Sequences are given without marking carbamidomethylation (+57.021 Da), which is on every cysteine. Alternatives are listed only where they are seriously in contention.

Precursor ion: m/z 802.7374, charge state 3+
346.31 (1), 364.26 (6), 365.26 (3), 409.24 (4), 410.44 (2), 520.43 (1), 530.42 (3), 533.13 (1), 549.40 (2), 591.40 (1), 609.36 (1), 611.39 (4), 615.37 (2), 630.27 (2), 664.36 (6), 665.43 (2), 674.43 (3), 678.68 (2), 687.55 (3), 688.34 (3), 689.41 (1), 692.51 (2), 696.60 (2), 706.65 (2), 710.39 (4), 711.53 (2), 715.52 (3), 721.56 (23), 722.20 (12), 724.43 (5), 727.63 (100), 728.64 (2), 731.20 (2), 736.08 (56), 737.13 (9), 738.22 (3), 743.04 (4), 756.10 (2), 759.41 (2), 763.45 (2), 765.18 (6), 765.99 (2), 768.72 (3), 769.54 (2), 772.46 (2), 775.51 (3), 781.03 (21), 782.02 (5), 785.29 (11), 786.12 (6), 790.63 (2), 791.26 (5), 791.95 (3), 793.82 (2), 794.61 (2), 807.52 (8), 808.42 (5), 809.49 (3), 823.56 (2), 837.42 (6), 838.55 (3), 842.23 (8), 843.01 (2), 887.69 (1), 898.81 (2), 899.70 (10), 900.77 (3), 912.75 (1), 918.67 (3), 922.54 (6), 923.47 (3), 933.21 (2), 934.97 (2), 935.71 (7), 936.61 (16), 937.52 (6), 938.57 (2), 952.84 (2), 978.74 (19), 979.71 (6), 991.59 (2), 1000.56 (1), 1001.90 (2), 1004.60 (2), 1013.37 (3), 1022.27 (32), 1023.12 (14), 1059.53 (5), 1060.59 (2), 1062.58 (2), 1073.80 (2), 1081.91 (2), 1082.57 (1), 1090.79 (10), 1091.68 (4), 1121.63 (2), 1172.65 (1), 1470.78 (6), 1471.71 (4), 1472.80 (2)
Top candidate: IIHSSADLVPGGSIHDPVSDFSR
Chance of being right: 99%
Calculated monoisotopic mass: 2405.1975 Da
Mass error: -3.0 ppm
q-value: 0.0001
Protein match: tRNA pseudouridine synthase A, putative (Tb10.70.0780, Q38AZ7)
Protein positions: 305-327
Species: Trypanosoma brucei
Observed mass: 2405.190 Da
Residues whose order the peaks leave open: G11-I14, S19-D20, F21-R23
Matched peaks:
ion	m/z
b3	364.26
y3	409.24
y9^2	530.42
y5	611.39
b14^2	674.43
y13^2	687.55
y6	710.39
y6 iso1	711.53
y21-H2O^3	721.56
b7	724.43
y21^3	727.63
y14^2	736.08
b15^2	743.04
y15^2	785.29
y7	807.52
y7 iso1	808.42
b8	837.42
b8 iso1	838.55
y16^2	842.23
y17^2	899.70
b9-H2O	918.67
y8	922.54
y8 iso1	923.47
y18^2	934.97
b9	936.61
b9 iso1	937.52
y19^2	978.74
y20^2	1022.27
y9	1059.53
y9 iso1	1060.59
y21^2 or b11	1090.79
y14	1470.78
y14 iso1	1471.71

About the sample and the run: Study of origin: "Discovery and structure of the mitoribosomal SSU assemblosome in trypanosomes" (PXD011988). Organism: Trypanosoma brucei brucei TREU927. Experimental condition: strain: TREU927; material: affinity-purified mitoribosomal small subunit assembly intermediate. Digested with trypsin. Spectrometer: LTQ Orbitrap Elite. Expect fragment mass errors of up to 0.5 m/z.